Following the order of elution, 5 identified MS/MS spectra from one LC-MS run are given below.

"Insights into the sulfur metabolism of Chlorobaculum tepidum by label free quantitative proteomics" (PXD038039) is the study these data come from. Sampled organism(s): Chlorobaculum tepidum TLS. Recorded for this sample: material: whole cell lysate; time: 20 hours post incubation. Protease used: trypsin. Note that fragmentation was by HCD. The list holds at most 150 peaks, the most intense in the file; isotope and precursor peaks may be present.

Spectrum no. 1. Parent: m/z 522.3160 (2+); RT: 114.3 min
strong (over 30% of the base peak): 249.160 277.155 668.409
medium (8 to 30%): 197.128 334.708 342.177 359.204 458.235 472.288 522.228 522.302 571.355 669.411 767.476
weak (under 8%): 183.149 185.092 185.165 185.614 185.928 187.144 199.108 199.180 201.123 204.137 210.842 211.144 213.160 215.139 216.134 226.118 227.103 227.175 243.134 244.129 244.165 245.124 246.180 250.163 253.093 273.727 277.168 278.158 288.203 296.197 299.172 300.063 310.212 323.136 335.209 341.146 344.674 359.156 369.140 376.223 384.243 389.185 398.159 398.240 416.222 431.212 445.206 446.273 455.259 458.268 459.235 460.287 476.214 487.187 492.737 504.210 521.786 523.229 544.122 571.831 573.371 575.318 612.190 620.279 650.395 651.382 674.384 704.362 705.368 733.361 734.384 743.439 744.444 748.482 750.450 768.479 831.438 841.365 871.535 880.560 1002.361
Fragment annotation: 183.149 int. IP-CO, 185.092 int. PS, 185.165 int. IV-CO, 197.128 int. VP, 211.144 int. IP, 213.160 int. IV, 245.124 y2-NH3, 249.160 a2, 250.163 a2 13C, 277.155 b2, 278.158 b2 13C, 296.197 int. VPV, 310.212 int. IVP, 334.708 y6 2+, 335.209 y6 2+ 13C, 342.177 y3-NH3, 359.204 y3, 376.223 b3, 384.243 y7 2+, 472.288 y4, 571.355 y5, 650.395 y6-H2O, 651.382 y6-NH3, 668.409 y6, 669.411 y6 13C, 750.450 y7-NH3, 767.476 y7, 768.479 y7 13C, 880.560 y8
Plausible peptides:
* YIVPVIPSR	0.99
Explained intensity: 74%
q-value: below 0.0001
Species: Chlorobaculum tepidum

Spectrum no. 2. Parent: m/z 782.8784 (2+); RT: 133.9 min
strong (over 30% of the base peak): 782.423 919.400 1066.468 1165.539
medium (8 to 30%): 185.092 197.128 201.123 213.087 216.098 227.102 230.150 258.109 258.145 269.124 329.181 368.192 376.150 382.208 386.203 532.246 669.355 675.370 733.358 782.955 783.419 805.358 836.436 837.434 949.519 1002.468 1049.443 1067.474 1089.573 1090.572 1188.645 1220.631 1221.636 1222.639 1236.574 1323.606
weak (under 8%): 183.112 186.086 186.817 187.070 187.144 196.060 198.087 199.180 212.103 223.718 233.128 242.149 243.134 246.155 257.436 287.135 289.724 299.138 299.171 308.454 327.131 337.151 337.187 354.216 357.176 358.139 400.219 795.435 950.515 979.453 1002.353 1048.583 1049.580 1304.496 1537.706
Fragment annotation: 242.149 b3, 258.145 int. SAV, 287.135 y2-NH3, 329.181 b4, 382.208 b5-H2O, 400.219 b5, 532.246 y4, 805.358 y6, 919.400 y7, 1049.443 y8-NH3, 1066.468 y8, 1067.474 y8 13C, 1165.539 y9, 1236.574 y10, 1323.606 y11
Plausible peptides:
* GAISAVFNSWNNER	0.99
Explained intensity: 31%
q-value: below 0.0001
Species: Chlorobaculum tepidum

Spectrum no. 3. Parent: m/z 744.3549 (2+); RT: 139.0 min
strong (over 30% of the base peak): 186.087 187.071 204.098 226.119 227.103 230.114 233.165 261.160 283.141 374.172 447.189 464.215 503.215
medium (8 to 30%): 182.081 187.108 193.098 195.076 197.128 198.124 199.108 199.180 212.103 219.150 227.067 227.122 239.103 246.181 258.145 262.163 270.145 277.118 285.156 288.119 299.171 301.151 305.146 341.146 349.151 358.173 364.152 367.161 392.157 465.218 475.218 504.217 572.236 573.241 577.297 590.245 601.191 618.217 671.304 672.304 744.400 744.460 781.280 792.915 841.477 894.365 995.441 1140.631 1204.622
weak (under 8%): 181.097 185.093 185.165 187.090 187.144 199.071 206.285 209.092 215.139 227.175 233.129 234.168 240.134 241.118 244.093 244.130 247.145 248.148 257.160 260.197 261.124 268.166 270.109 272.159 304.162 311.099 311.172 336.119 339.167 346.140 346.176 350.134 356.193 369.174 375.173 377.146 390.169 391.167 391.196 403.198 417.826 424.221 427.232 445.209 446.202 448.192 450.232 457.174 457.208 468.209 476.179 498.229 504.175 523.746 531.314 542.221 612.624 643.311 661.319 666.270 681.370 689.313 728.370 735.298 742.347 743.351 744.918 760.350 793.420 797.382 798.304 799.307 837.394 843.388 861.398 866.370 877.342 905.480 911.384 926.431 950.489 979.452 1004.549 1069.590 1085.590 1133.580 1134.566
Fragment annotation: 186.087 y2-H2O, 187.071 y2-NH3, 187.090 y2-H2O 13C, 204.098 y2, 233.165 a2, 234.168 a2 13C, 261.160 b2, 262.163 b2 13C, 288.119 y3-NH3, 305.146 y3, 358.173 y4-H2O, 424.221 b3, 797.382 b6, 926.431 b7, 995.441 b8-H2O
Plausible peptides:
* IFYPEFESVATQG	0.99
Explained intensity: 22%
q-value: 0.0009
Species: Chlorobaculum tepidum

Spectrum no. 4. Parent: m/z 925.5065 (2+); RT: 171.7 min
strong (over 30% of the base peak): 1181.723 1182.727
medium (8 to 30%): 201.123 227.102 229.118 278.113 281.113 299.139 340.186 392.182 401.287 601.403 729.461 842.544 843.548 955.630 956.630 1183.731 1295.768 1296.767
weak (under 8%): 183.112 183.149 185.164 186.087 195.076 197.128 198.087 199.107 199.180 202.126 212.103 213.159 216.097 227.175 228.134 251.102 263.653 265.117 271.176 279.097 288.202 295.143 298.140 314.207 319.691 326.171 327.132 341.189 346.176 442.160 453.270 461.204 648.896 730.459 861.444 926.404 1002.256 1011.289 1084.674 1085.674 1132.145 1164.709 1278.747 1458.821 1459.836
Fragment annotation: 198.087 int. QS-H2O, 199.107 int. PE-CO, 199.180 int. LL-CO, 201.123 a2, 202.126 a2 13C, 212.103 int. NP, 216.097 int. QS, 227.102 int. PE, 227.175 int. LL, 229.118 b2, 251.102 int. DY-CO, 271.176 y2-NH3, 278.113 int. YN, 279.097 int. DY, 288.202 y2, 299.139 int. YY-CO, 314.207 int. SII, 327.132 int. YY, 340.186 int. PEL, 341.189 int. PEL 13C, 392.182 b3, 401.287 y3, 442.160 int. DYY, 453.270 int. PELL, 601.403 y5, 729.461 y6, 730.459 y6 13C, 842.544 y7, 843.548 y7 13C, 955.630 y8, 956.630 y8 13C, 1084.674 y9, 1085.674 y9 13C, 1181.723 y10, 1182.727 y10 13C, 1183.731 y10 13C2, 1278.747 y11-NH3, 1295.768 y11, 1296.767 y11 13C, 1458.821 y12, 1459.836 y12 13C
Plausible peptides:
* LDYYNPELLQSIIIR	0.99
Explained intensity: 83%
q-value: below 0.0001
Species: Chlorobaculum tepidum

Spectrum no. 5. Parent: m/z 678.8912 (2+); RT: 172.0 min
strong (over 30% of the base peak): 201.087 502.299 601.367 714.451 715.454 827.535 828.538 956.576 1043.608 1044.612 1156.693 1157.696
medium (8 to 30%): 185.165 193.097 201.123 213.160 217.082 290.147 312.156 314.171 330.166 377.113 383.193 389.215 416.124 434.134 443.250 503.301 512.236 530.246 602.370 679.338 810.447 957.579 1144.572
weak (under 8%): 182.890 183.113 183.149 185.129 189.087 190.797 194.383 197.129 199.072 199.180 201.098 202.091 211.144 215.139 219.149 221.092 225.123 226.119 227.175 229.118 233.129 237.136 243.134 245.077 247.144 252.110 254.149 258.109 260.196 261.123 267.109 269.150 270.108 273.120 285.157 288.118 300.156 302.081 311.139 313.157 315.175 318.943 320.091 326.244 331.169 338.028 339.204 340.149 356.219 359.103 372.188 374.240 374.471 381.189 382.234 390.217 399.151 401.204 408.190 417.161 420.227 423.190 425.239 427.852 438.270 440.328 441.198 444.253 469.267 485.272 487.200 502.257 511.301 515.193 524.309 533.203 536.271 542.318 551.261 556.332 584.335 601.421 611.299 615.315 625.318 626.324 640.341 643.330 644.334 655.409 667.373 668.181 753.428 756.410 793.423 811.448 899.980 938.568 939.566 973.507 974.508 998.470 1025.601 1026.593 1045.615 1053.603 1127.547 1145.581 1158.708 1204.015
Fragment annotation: 183.113 int. LS-H2O, 185.165 int. LV-CO, 189.087 int. SE-CO, 199.072 int. SE-H2O, 199.180 int. LL-CO, 201.087 b2, 201.123 int. LS, 202.091 b2 13C, 213.160 int. LV, 215.139 int. EL-CO, 217.082 int. SE, 225.123 int. EL-H2O, 227.175 int. LL, 243.134 int. EL, 273.120 y2-NH3, 290.147 y2, 312.156 int. ELS-H2O, 313.157 int. ELS-H2O 13C, 314.171 b3, 315.175 b3 13C, 326.244 int. LLV, 330.166 int. ELS, 331.169 int. ELS 13C, 356.219 int. ELL, 372.188 y3-NH3, 383.193 b4-H2O, 389.215 y3, 390.217 y3 13C, 401.204 b4, 443.250 int. LSEL, 444.253 int. LSEL 13C, 485.272 y4-NH3, 502.299 y4, 503.301 y4 13C, 512.236 b5-H2O, 530.246 b5, 584.335 y5-NH3, 601.367 y5, 602.370 y5 13C, 625.318 b6-H2O, 626.324 b6-H2O 13C, 643.330 b6, 644.334 b6 13C, 714.451 y6, 715.454 y6 13C, 756.410 b7, 827.535 y7, 828.538 y7 13C, 938.568 y8-H2O, 939.566 y8-H2O 13C, 956.576 y8, 957.579 y8 13C, 1025.601 y9-H2O, 1043.608 y9, 1044.612 y9 13C, 1045.615 y9 13C2, 1156.693 y10, 1157.696 y10 13C, 1158.708 y10 13C2
Plausible peptides:
* AELSELLVLVDR	0.99
Explained intensity: 77%
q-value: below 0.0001
Species: Chlorobaculum tepidum